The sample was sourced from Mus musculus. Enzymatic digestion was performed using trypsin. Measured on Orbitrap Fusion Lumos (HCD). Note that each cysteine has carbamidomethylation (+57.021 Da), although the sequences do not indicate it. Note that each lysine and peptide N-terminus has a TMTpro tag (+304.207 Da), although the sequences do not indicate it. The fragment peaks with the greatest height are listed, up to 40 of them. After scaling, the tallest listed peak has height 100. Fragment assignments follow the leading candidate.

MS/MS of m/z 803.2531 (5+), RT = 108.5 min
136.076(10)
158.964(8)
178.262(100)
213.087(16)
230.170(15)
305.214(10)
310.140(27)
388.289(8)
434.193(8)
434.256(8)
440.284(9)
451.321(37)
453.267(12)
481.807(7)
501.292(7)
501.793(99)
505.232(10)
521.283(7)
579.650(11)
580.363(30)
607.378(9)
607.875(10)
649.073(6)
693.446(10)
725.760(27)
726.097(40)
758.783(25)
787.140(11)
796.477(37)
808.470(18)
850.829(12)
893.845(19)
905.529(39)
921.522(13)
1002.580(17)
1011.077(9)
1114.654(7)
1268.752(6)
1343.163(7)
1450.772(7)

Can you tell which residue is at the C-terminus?
K, that is, lysine.

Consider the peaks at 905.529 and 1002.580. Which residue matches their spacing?
Gap: 97.051 | Match: proline (P) | Residue mass: 97.053

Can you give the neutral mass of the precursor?
Neutral mass = 5 × (m/z − 1.00728) = 4011.229 Da.

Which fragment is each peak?
501.793 -> y6^2+; 726.097 -> b10^3+ M+1; 905.529 -> y5; 796.477 -> b12^3+; 451.321 -> y1; 580.363 -> y2; 725.760 -> b10^3+; 310.140 -> internal PPD; 758.783 -> b11^3+; 893.845 -> b14^3+; 808.470 -> y4; 1002.580 -> y6; 213.087 -> internal PD; 850.829 -> b13^3+; 453.267 -> y5^2+; 305.214 -> whole tag; 693.446 -> y3; 136.076 -> imm Y; 607.875 -> b5^2+ M+1; 607.378 -> b5^2+; 434.256 -> b1; 649.073 -> b8^3+

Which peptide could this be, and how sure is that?
1. ETVFKWLKDDVLYETETPPDLEK, firm, 99%

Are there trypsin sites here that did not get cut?
The enzyme failed to cut after K5 and K8, giving a count of 2.

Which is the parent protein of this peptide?
Myomesin 2 (Myom2, Q14BI5), residues 1158 to 1180.